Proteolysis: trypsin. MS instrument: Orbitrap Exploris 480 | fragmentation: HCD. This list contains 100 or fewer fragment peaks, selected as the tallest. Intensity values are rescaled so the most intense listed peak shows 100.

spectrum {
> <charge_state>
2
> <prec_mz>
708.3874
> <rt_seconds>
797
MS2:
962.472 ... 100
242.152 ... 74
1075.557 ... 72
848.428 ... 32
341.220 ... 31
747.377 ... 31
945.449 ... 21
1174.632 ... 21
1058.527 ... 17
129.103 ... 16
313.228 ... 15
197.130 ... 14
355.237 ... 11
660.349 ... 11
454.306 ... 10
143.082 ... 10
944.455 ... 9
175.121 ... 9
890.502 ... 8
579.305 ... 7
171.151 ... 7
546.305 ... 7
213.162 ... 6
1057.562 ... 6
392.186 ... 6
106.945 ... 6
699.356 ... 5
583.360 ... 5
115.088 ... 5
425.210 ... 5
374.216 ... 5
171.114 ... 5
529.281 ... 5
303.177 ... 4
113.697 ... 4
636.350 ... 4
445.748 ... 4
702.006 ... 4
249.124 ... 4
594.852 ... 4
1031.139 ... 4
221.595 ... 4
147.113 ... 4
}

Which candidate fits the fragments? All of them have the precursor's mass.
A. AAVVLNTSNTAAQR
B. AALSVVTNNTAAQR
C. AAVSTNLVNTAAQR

A fits best. Ion matches (b and y): 14 for A, 6 for B and 8 for C.

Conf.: 99%
Matched peaks:
a2 115.088
b2 143.082
int AV 171.114
y1 175.121
int VL 213.162
b3 242.152
y2 303.177
a4 313.228
b4 341.220
y3 374.216
b5 454.306
y5-NH3 529.281
y5 546.305
y11-NH3²⁺ 579.305
y6 660.349
y7 747.377
y8 848.428
y9-H2O 944.455
y9-NH3 945.449
y9 962.472
y10-NH3 1058.527
y10 1075.557
y11 1174.632